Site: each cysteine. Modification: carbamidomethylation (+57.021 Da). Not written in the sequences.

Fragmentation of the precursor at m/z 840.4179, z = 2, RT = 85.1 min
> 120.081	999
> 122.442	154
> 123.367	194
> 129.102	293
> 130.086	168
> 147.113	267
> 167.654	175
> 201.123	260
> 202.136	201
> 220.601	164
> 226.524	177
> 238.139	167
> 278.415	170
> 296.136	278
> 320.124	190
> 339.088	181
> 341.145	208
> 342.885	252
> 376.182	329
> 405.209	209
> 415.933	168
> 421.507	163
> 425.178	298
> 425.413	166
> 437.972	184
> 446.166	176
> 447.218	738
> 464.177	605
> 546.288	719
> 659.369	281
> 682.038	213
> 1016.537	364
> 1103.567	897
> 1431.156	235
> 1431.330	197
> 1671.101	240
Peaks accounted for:
ion	m/z
imm(F)	120.081
y1-H2O	129.102
y1-NH3	130.086
y1	147.113
internal IS	201.123
internal FGD	320.124
y3	376.182
b5-H2O	446.166
y4	447.218
b5	464.177
y5	546.288
y6	659.369
y10	1016.537
y11	1103.567
Sequences that fit: {"SGFGDISTNAAIVANDK": "99%"}
PTMs: none; Elemental formula: C71H114N20O27; Theoretical neutral mass: 1678.8162 Da; Precursor mass error: +3.0 ppm; Matched intensity: 59%; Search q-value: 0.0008; Protein match: Ba1 globin, like (HBE1, A0A671UMI2); Species: Sparus aurata; Termini: one end was not made by the enzyme

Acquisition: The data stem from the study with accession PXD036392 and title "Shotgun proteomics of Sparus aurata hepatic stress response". The specimen is from Sparus aurata. Sample details: material: liver; trial: overcrowding; time: 54 days. enzyme=trypsin. The peptides were measured on Q Exactive.